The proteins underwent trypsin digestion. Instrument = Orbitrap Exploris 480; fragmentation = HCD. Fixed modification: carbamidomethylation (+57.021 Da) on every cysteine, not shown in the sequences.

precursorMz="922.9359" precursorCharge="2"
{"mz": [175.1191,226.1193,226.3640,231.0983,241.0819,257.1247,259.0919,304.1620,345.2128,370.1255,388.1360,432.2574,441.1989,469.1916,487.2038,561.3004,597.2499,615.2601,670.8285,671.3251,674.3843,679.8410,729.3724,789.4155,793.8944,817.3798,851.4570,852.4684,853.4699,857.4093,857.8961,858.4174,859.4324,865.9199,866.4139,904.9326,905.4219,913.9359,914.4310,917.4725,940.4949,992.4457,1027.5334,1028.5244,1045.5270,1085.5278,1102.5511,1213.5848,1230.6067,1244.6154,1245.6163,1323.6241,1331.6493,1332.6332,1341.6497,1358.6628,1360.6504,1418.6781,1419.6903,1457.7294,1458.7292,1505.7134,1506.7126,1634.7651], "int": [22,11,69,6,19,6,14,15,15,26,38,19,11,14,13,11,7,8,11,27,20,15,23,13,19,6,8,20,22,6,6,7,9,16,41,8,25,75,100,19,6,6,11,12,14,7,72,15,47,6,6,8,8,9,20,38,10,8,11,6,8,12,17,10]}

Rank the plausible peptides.
EEEVQQGQQDLEKER
P(correct): 0.99

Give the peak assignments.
[(914.4310, "precursor-NH3^2"), (913.9359, "precursor-H2O^2"), (1102.5511, "y9"), (1230.6067, "y10"), (388.1360, "b3"), (1358.6628, "y11"), (671.3251, "y11-NH3^2"), (370.1255, "b3-H2O"), (729.3724, "y12^2"), (175.1191, "y1"), (1341.6497, "y11-NH3"), (674.3843, "y5"), (793.8944, "y13^2"), (432.2574, "y3"), (241.0819, "b2-H2O"), (917.4725, "y7"), (679.8410, "y11^2"), (1213.5848, "y10-NH3"), (304.1620, "y2"), (259.0919, "b2"), (469.1916, "b4-H2O"), (1045.5270, "y8"), (487.2038, "b4"), (789.4155, "y6"), (670.8285, "y11-H2O^2"), (561.3004, "y4"), (615.2601, "b5"), (1458.7292, "y12 iso1"), (1085.5278, "y9-NH3"), (858.4174, "y14^2"), (597.2499, "b5-H2O"), (231.0983, "a2"), (257.1247, "QQ internal"), (1457.7294, "y12")]

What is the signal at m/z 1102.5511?
m/z 1102.5511 is assigned as y9, that is, the last 9 residues (GQQDLEKER), charge 1+.

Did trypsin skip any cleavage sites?
1 missed: after K13.